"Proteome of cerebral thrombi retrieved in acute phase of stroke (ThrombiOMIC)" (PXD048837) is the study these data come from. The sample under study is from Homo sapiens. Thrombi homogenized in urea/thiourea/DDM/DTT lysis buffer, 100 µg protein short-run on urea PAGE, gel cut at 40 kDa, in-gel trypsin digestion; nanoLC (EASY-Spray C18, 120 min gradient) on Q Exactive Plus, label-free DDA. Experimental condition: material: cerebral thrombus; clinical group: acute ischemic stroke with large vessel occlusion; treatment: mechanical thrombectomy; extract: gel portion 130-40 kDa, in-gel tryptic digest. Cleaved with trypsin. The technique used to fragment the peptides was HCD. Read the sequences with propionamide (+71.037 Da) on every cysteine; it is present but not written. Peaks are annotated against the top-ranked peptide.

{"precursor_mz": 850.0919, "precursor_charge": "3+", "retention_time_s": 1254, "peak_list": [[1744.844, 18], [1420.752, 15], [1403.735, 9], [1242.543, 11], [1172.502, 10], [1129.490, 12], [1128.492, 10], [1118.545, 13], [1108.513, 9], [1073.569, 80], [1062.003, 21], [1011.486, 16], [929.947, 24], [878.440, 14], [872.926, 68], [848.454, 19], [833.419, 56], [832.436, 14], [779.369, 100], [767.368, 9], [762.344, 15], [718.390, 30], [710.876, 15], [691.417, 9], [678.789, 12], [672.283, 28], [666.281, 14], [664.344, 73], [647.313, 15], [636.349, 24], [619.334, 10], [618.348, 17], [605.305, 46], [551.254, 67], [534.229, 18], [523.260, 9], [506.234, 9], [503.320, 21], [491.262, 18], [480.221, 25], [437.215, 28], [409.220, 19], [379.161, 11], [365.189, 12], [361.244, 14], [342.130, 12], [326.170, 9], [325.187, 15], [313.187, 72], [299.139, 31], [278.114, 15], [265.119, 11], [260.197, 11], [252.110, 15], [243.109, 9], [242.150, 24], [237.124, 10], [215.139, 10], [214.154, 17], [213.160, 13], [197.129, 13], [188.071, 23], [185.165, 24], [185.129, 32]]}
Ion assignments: 260.197 (y2) | 361.244 (y3) | 503.320 (y5) | 618.348 (y6) | 1073.569 (y10) | 1403.735 (y13) | 1744.844 (y16) | 872.926 (y16++) | 929.947 (y17++) | 1011.486 (y18++) | 1062.003 (y19++) | 1118.545 (y20++) | 185.129 (b2) | 313.187 (b3) | 342.130 (internal PDE) | 379.161 (internal TYN) | 672.283 (internal PDES[+27.9949]SK)
Top hit: AIQLTYNPDES[+27.9949]SKPNMIDAATLK
Probability: 45%
Next best: AIQLTYNPDESS[+27.9949]KPNMIDAATLK (45%)
Protein: Fibrinogen gamma chain (FGG, P02679); Neutral mass: 2547.254 Da